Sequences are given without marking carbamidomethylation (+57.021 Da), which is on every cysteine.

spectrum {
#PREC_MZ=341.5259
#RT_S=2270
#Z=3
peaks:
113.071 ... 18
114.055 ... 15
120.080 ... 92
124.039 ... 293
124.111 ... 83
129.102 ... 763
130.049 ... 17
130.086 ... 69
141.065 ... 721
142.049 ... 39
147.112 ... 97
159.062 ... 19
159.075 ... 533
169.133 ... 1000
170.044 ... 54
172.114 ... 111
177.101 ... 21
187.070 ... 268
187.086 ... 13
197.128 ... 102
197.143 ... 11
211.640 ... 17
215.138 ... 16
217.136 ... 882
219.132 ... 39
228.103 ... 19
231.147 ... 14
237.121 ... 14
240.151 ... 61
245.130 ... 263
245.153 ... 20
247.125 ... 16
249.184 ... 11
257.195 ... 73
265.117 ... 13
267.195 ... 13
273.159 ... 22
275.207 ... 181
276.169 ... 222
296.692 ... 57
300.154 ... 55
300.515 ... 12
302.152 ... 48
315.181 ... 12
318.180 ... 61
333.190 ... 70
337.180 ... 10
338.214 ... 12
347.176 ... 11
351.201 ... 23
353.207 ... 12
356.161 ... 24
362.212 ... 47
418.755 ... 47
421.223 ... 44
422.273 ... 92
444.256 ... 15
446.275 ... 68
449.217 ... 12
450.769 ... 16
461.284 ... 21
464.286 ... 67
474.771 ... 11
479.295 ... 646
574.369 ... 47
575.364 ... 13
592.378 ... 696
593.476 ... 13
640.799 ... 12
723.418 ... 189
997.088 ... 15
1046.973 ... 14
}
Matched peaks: 147.112 (y1+) | 275.207 (y2+) | 422.273 (y3+) | 211.640 (y3++) | 479.295 (y4+) | 240.151 (y4++) | 592.378 (y5+) | 296.692 (y5++) | 723.418 (y6+) | 362.212 (y6++) | 418.755 (y7++) | 187.070 (b2+) | 300.154 (b3+) | 129.102 (y1-H2O+) | 130.086 (y1-NH3+) | 257.195 (y2-H2O+) | 461.284 (y4-H2O+) | 159.075 (a2+) | 302.152 (internal-MIG) | 318.180 (internal-IGF) | 333.190 (internal-GFK) | 446.275 (internal-IGFK) | 449.217 (internal-MIGF) | 120.080 (F immonium)
Sequence: GELMIGFKK 0.99
Chemical formula: C47H79N11O12S
Monoisotopic mass: 1021.5630 Da
Share of listed intensity explained: 49%
Order taken from the database: G1-E2

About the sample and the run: The sample analysed here came from Homo sapiens. The protein sample was treated with trypsin for digestion. Fragmentation mode: HCD.